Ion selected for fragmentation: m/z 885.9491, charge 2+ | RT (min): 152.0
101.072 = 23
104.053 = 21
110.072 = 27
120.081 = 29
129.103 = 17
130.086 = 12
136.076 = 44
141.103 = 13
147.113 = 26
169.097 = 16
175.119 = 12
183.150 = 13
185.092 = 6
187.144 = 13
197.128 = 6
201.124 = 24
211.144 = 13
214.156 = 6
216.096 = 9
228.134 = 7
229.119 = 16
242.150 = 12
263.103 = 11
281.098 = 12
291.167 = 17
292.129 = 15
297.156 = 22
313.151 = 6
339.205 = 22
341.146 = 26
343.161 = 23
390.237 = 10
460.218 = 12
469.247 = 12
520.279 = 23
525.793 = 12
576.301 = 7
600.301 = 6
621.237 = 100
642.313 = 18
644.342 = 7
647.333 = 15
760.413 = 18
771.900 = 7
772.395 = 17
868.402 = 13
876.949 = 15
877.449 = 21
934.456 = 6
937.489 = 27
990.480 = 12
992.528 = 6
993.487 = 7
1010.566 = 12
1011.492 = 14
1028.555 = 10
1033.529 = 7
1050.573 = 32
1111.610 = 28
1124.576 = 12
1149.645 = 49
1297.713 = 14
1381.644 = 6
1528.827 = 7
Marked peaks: y_1 at 147.113; y_3 at 291.167; y_4 at 390.237; y_6 at 576.301; y_7 at 647.333; y_8 at 760.413; y_10 at 1010.566; y_11 at 1111.610; y_13 at 1297.713; y_15 2+ at 771.900; b_2 at 229.119; b_3 at 343.161; b_9 at 1011.492; b_10 at 1124.576; y_1-H2O at 129.103; y_1-NH3 at 130.086; b_9-H2O at 993.487; a_2 at 201.124; parent-H2O 2+ at 876.949; parent-NH3 2+ at 877.449; int. IAG at 242.150; M immonium at 104.053; H immonium at 110.072
Leading candidate: DLNMSVTHLIAGEVGSK
Certainty: good
Formula: C75H127N21O26S; Mass error: -8.2 ppm; Share of listed intensity explained: 35%; Bonds covered: 11 of 16; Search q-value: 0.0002; Protein: DNA topoisomerase II binding protein 1 (TOPBP1, A0A1D5P3M9); Protein positions: 137-153; Taxon: Gallus gallus; Residues whose order the peaks leave open: D1-L2, S5-V6, H8-L9, G12-E13, G15-S16

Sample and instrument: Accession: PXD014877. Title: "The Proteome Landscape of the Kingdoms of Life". Automated in-StageTip (PreOmics iST) lysis, reduction and alkylation at 95 °C, trypsin/LysC digestion; eukaryotic peptides fractionated into 8 high-pH reversed-phase fractions; nanoLC on uPAC micropillar columns, label-free DDA on Q Exactive HF-X. Sample details: organism: Gallus gallus; fraction: high-pH fraction 7. Proteins were digested with trypsin. Fragmentation technique: HCD.